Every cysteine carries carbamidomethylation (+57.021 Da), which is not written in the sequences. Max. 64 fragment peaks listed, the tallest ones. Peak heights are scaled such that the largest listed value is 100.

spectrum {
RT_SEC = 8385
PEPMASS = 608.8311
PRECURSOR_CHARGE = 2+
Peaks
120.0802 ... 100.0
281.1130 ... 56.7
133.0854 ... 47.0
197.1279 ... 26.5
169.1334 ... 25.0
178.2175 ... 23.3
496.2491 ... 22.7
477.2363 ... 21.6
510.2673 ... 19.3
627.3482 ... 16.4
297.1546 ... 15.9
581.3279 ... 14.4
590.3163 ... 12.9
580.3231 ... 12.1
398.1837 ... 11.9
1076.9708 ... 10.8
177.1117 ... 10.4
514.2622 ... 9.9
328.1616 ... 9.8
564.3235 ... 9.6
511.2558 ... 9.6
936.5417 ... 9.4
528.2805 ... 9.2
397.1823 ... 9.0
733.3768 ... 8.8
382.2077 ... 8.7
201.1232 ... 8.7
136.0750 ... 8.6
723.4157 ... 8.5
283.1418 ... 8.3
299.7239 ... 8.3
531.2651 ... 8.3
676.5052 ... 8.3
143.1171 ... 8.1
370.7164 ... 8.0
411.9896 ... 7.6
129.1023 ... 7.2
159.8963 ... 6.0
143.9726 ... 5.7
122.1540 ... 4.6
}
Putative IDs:
- ISVNNVLPVFD	high
Mods: none; Chemical formula: C56H89N13O17; Monoisotopic mass: 1215.6499 Da; Share of listed intensity explained: 52%; Cleavages seen: 5 of 10; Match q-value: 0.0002; Source protein: Cathepsin D (CTSD, P07339); Location: 206-216; Observed mass: 1215.648 Da; Cleavage: one end was not made by the enzyme; Residues whose order the peaks leave open: I1-S2, V3-N5, P8-V9, F10-D11
Annotated peaks: immonium F = 120.0802, internal-PV-CO = 169.1334, internal-PV = 197.1279, b2 = 201.1232, y2 = 281.1130, internal-VNN = 328.1616, y4 = 477.2363, b5-H2O = 510.2673, b5-NH3 = 511.2558, b5 = 528.2805, y5 = 590.3163, b6 = 627.3482, b7-NH3 = 723.4157, b9 = 936.5417

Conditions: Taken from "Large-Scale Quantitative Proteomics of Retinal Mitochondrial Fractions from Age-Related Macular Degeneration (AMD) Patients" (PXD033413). Organism: Homo sapiens. The sample: material: retinal pigment epithelium, organelle-enriched fraction; clinical group: early AMD (Minnesota Grading System stage 2). Cleaved with trypsin. Measured on Orbitrap Fusion Lumos.